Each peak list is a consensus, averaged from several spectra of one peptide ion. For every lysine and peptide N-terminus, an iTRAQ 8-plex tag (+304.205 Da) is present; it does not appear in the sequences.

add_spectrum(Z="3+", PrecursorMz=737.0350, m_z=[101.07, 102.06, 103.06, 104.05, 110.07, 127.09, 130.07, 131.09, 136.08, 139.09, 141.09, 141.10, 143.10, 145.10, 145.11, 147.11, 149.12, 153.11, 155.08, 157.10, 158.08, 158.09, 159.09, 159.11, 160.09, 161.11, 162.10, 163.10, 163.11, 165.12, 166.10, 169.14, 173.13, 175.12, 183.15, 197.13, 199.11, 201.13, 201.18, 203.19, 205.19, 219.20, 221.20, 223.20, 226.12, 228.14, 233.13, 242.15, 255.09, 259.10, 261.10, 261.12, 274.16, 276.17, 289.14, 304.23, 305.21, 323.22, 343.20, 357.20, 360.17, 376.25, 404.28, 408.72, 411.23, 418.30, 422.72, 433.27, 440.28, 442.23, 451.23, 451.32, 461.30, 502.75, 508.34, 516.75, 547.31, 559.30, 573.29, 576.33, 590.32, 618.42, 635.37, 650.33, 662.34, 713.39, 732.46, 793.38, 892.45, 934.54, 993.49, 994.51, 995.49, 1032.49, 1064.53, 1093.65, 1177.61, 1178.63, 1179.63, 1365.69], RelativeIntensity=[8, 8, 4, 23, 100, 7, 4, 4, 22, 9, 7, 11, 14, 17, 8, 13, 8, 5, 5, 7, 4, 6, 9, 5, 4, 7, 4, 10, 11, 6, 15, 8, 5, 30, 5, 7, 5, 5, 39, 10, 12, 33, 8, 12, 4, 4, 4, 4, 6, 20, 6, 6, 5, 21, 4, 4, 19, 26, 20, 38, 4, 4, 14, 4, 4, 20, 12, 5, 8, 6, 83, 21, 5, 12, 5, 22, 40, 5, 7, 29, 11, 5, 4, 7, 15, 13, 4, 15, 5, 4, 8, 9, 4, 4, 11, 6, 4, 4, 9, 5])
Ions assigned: 175.12 = y1, 547.31 = y5, 274.16 = y5^2, 662.34 = y6, 793.38 = y7, 892.45 = y8, 993.49 = y9, 1064.53 = y10, 1177.61 = y11, 1365.69 = y13, 404.28 = b1, 461.30 = b2, 576.33 = b3, 713.39 = b4, 357.20 = b4^2, 422.72 = b5^2, 451.23 = b6^2, 1032.49 = b7, 516.75 = b7^2, 573.29 = b8^2, 158.09 = y1-NH3, 289.14 = y2-NH3, 360.17 = y3-NH3, 442.23 = b6-H2O^2, 650.33 = b10-H2O^2, 173.13 = int. TV-CO, 201.13 = int. TV, 242.15 = int. GLA, 104.05 = Imm-M, 110.07 = Imm-H, 305.21 = tag ion, 994.51 = y9 13C, 1178.63 = y11 13C
Best candidate: VGDHMGMLATVMN[+0.9840]GLAMR
Conf.: high
Other candidates: none
Mods: deamidation on N13 | Theoretical neutral mass: 2208.0830 Da | Matched intensity: 47% | Bond coverage: 14 of 17 | From protein: Uridylate kinase (pyrH, P0A7E9) | Location: 75-92 | Order not shown by the fragments: G14-M17

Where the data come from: Species: Escherichia coli. Fragmentation method: HCD.